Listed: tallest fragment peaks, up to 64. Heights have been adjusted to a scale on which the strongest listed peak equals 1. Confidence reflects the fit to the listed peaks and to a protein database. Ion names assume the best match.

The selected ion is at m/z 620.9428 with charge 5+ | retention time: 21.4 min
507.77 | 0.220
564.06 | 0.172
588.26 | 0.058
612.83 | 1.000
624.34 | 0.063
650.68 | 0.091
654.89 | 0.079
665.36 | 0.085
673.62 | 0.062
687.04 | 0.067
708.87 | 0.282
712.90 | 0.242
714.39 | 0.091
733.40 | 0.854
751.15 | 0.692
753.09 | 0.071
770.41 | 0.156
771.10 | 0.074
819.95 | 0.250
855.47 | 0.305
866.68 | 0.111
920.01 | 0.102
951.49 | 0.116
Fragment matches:
y9^2+	507.77
y11^2+	612.83
y13^2+	712.90
y14^2+	770.41
y15^2+	819.95
y16^2+	855.47
Match: VAVGSRVVHTEQKAVDSLPLPRPSSSEVR
Match probability: 0.60
Observed mass: 3099.678 Da

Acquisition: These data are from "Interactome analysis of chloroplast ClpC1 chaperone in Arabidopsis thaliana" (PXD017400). Sample from Arabidopsis thaliana. Recorded for this sample: material: rosette leaf, StrepTactin affinity eluate. The proteins were cleaved with trypsin. The spectra were recorded on Q Exactive.